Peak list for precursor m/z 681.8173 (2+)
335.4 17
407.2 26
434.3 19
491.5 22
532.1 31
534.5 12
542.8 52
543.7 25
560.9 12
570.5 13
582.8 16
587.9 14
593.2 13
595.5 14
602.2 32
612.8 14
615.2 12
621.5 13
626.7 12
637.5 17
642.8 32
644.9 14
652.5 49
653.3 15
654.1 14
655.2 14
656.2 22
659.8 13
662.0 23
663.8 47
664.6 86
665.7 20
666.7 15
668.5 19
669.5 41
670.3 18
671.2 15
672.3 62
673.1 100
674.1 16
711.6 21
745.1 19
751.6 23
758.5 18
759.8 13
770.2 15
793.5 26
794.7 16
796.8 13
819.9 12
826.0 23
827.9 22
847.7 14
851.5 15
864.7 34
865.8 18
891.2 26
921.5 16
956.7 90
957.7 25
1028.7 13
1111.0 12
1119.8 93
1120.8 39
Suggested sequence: NEYYDMIVSTK
Certainty: 95%
PTMs: none
Elemental formula: C60H91N13O21S
Monoisotopic mass: 1361.6173 Da
Precursor mass error: +2.0 ppm
Matched intensity: 28%
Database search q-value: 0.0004
Order not shown by the fragments: N1-E2, D5-I7, S9-K11
Matched peaks: {"y3": 335.4, "b3": 407.2, "y4": 434.3, "b4": 570.5, "precursor-18^2": 673.1, "y7": 793.5, "y8": 956.7, "y8+i": 957.7, "b8": 1028.7, "y9": 1119.8, "y9+i": 1120.8}

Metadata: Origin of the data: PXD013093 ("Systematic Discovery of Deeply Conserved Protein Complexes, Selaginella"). Material from Selaginella moellendorffii was analysed. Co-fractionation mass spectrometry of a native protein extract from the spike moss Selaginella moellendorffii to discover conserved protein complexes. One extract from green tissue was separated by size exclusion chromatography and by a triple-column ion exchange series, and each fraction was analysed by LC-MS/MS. Conditions of this sample: run type: fraction series; material: green tissue; extract: native protein extract, size exclusion chromatography; fraction: SEC fraction 06. Digestion enzyme: trypsin. The mass spectrometer used for acquisition was Orbitrap Fusion Lumos. Fragment m/z values are accurate only to about 0.5.